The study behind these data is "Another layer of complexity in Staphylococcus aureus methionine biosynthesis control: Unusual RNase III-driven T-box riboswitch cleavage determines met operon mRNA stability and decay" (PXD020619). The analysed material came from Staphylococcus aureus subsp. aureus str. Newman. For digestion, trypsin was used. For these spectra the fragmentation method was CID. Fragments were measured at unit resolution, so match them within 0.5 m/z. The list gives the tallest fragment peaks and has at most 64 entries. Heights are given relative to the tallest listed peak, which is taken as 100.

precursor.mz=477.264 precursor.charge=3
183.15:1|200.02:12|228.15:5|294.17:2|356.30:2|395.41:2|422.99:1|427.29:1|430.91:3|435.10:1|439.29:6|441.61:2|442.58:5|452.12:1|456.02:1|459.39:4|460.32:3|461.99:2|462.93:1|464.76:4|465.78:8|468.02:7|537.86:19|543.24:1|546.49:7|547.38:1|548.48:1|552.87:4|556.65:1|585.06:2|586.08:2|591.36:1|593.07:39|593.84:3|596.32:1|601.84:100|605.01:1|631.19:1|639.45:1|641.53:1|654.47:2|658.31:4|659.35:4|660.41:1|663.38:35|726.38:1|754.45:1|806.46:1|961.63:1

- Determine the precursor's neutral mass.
  The m/z less the proton mass (1.00728), all multiplied by 3, is 1428.770 Da.

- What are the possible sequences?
    NIQITYTHAQLK (high, 99%)

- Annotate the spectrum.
  - 200.02: a2
- 228.15: b2
- 356.30: b3
- 430.91: y7^2
- 459.39: y4
- 537.86: y9^2
- 593.07: y10-H2O^2
- 601.84: y10^2
- 658.31: y11^2

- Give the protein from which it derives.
  DUF1806 family protein (NWMN_0531, A0A0H3K6H0), residues 52 to 63.

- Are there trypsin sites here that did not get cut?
  No missed sites.